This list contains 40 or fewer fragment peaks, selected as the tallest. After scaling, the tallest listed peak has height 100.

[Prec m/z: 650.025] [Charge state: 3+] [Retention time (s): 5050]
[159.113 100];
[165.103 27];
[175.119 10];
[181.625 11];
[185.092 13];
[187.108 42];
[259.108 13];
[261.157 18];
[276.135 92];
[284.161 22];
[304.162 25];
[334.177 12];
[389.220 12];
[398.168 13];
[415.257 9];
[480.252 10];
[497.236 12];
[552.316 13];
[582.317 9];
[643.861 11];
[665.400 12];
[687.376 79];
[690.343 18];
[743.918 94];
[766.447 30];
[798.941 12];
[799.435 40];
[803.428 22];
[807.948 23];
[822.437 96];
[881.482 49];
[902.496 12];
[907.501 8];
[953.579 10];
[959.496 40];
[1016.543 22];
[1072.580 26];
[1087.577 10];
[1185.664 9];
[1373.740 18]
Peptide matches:
#1 SVFQISTILHPSTYLNK, almost certain
PTMs: none | Intensity explained: 73% | Bonds covered: 10 of 16 | Observed mass: 1947.053 Da
Fragment matches:
159.113,a2
185.092,internal-PS
187.108,b2
261.157,y2
276.135,internal-FQ
334.177,b3
389.220,internal-FQI
415.257,internal-ISTI
480.252,y8 2+
643.861,y11 2+
687.376,y12 2+
743.918,y13 2+
798.941,y14-H2O 2+
799.435,y14-NH3 2+
807.948,y14 2+
822.437,y7
881.482,y15 2+
959.496,y8
1072.580,y9
1185.664,y10
1373.740,y12

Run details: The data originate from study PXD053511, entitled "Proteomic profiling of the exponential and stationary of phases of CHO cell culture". The analysed material came from Cricetulus griseus. Digested with trypsin. Spectra from Orbitrap Eclipse, fragmentation method HCD.